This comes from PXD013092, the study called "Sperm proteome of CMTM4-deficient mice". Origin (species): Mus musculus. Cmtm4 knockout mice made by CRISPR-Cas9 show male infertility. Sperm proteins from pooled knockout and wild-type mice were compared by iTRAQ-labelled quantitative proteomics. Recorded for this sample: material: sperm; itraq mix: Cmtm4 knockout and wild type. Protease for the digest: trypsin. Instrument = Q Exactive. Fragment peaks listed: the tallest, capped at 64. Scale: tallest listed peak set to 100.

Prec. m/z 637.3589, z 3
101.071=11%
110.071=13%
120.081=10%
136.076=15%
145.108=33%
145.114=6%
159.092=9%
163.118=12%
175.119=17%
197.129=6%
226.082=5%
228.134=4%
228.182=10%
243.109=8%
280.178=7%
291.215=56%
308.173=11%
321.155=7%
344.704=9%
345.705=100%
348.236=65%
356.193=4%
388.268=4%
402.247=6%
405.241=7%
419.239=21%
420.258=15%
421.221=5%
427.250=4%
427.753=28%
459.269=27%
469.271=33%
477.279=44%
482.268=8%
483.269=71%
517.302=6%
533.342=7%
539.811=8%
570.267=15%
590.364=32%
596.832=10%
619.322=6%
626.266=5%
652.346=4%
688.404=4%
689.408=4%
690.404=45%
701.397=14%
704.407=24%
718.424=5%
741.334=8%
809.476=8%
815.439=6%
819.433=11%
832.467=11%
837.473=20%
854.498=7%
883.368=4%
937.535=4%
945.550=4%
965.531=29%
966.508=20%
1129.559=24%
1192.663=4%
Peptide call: [+144.1021]-K[+144.1021]GTDFQLNQLEGK[+144.1021]
Probability: 99%
PTMs: an iTRAQ 4-plex tag on the N-terminus, an iTRAQ 4-plex tag on K1 and an iTRAQ 4-plex tag on K13; Theoretical neutral mass: 1909.0634 Da; Precursor error: -4.5 ppm; Cleavages seen: 9 of 12
Explained peaks:
101.071=11% Imm-Q
110.071=13% ?
120.081=10% Imm-F
136.076=15% ?
145.108=33% whole tag
145.114=6% ?
159.092=9% ?
163.118=12% ?
175.119=17% ?
197.129=6% ?
226.082=5% ?
228.134=4% int(LN)
228.182=10% ?
243.109=8% int(NQ)
280.178=7% ?
291.215=56% y1
308.173=11% ?
321.155=7% ?
344.704=9% ?
345.705=100% b4(2+)
348.236=65% y2
356.193=4% int(QLN)
388.268=4% ?
402.247=6% ?
405.241=7% ?
419.239=21% b5(2+)
420.258=15% ?
421.221=5% ?
427.250=4% ?
427.753=28% ?
459.269=27% y3-H2O
469.271=33% ?
477.279=44% y3
482.268=8% ?
483.269=71% b6(2+)
517.302=6% ?
533.342=7% ?
539.811=8% b7(2+)
570.267=15% ?
590.364=32% y4
596.832=10% b8(2+)
619.322=6% ?
626.266=5% ?
652.346=4% b9-NH3(2+)
688.404=4% ?
689.408=4% ?
690.404=45% b4
701.397=14% y5-NH3
704.407=24% ?
718.424=5% y5
741.334=8% ?
809.476=8% a5
815.439=6% y6-NH3
819.433=11% ?
832.467=11% y6
837.473=20% b5
854.498=7% ?
883.368=4% ?
937.535=4% a6
945.550=4% y7
965.531=29% b6
966.508=20% ?
1129.559=24% ?
1192.663=4% b8